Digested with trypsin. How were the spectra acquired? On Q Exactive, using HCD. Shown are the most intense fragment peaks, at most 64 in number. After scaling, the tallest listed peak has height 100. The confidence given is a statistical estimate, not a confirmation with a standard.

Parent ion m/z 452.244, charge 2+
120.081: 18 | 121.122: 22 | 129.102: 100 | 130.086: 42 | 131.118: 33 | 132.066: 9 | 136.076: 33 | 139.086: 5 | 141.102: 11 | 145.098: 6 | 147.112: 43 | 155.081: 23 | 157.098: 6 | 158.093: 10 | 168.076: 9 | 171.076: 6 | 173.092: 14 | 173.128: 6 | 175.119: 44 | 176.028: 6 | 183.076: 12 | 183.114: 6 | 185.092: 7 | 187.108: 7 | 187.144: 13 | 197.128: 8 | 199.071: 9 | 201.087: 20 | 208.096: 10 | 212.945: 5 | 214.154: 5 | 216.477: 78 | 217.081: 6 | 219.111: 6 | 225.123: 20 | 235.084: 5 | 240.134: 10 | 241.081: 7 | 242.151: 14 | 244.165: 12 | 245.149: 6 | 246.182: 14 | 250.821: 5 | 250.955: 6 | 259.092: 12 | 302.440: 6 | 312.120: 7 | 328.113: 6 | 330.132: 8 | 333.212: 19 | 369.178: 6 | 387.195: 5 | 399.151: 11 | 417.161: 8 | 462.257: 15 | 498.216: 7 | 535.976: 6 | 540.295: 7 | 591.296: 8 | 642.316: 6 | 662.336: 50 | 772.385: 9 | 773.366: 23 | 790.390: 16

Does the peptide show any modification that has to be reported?
The answer is no.

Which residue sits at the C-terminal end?
K, lysine.

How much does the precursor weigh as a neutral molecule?
Taking the proton mass 1.00728 off the m/z and then multiplying by 2 gives 902.473 Da.

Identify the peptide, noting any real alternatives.
IQAEESVK (99%)

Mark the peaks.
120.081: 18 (unassigned) | 121.122: 22 (unassigned) | 129.102: 100 (y1-H2O) | 130.086: 42 (y1-NH3) | 131.118: 33 (unassigned) | 132.066: 9 (unassigned) | 136.076: 33 (unassigned) | 139.086: 5 (unassigned) | 141.102: 11 (unassigned) | 145.098: 6 (unassigned) | 147.112: 43 (y1) | 155.081: 23 (unassigned) | 157.098: 6 (unassigned) | 158.093: 10 (unassigned) | 168.076: 9 (unassigned) | 171.076: 6 (unassigned) | 173.092: 14 (unassigned) | 173.128: 6 (unassigned) | 175.119: 44 (unassigned) | 176.028: 6 (unassigned) | 183.076: 12 (unassigned) | 183.114: 6 (unassigned) | 185.092: 7 (unassigned) | 187.108: 7 (unassigned) | 187.144: 13 (unassigned) | 197.128: 8 (unassigned) | 199.071: 9 (unassigned) | 201.087: 20 (unassigned) | 208.096: 10 (unassigned) | 212.945: 5 (unassigned) | 214.154: 5 (a2) | 216.477: 78 (unassigned) | 217.081: 6 (unassigned) | 219.111: 6 (unassigned) | 225.123: 20 (b2-NH3) | 235.084: 5 (unassigned) | 240.134: 10 (unassigned) | 241.081: 7 (unassigned) | 242.151: 14 (b2) | 244.165: 12 (unassigned) | 245.149: 6 (unassigned) | 246.182: 14 (y2) | 250.821: 5 (unassigned) | 250.955: 6 (unassigned) | 259.092: 12 (unassigned) | 302.440: 6 (unassigned) | 312.120: 7 (internal AEE-H2O) | 328.113: 6 (unassigned) | 330.132: 8 (internal AEE) | 333.212: 19 (y3) | 369.178: 6 (unassigned) | 387.195: 5 (unassigned) | 399.151: 11 (unassigned) | 417.161: 8 (internal AEES) | 462.257: 15 (y4) | 498.216: 7 (unassigned) | 535.976: 6 (unassigned) | 540.295: 7 (unassigned) | 591.296: 8 (y5) | 642.316: 6 (unassigned) | 662.336: 50 (y6) | 772.385: 9 (y7-H2O) | 773.366: 23 (y7-NH3) | 790.390: 16 (y7)

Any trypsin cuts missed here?
No missed sites.

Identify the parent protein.
Centrosomal protein of 57 kDa (Cep57, Q8CEE0), residues 88 to 95.

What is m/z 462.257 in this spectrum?
Assignment for m/z 462.257: y4, i.e. the last 4 residues (ESVK), charge 1+.

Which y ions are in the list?
y1, y2, y3, y4, y5, y6 and y7.